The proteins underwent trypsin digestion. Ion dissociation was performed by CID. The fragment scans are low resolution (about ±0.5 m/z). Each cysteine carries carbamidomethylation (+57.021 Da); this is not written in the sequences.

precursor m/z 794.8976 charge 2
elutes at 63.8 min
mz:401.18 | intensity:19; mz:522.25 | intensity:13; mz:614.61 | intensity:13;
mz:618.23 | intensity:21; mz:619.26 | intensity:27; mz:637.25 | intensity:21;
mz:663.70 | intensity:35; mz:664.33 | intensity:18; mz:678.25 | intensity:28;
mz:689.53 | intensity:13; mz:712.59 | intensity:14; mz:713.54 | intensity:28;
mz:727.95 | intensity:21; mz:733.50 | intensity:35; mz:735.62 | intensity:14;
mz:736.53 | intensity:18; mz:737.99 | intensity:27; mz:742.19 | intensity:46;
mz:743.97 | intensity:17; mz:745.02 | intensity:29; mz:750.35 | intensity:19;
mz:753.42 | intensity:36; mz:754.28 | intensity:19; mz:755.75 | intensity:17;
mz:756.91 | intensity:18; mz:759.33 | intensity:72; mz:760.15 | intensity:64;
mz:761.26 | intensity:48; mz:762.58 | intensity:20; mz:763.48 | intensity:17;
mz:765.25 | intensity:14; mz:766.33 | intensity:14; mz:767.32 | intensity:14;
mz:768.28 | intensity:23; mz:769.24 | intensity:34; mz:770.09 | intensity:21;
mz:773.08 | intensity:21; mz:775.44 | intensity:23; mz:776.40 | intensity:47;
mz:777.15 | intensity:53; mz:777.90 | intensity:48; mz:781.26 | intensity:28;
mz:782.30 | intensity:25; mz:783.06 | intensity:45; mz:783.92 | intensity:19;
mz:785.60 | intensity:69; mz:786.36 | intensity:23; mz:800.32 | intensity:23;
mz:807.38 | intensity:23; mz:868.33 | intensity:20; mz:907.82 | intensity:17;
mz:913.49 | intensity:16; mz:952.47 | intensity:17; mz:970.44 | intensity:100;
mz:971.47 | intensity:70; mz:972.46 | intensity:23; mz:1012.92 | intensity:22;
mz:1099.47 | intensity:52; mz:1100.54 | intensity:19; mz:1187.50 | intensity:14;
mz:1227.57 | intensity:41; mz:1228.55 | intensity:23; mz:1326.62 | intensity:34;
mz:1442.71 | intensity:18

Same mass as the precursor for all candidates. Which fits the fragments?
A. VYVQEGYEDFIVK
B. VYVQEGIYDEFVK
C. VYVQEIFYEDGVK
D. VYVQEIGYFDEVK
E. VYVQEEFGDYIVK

Answer B: VYVQEGIYDEFVK. The b and y ion matches total 11 for A, 15 for B, 9 for C, 13 for D and 12 for E.

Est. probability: 99%
Explained peaks:
m/z 522.25: y(4)
m/z 619.26: b(5)
m/z 637.25: y(5)
m/z 663.70: y(11)(2+)
m/z 785.60: p-H2O(2+)
m/z 800.32: y(6)
m/z 913.49: y(7)
m/z 952.47: b(8)
m/z 970.44: y(8)
m/z 971.47: y(8) isotope
m/z 1099.47: y(9)
m/z 1100.54: y(9) isotope
m/z 1227.57: y(10)
m/z 1228.55: y(10) isotope
m/z 1326.62: y(11)
m/z 1442.71: b(12)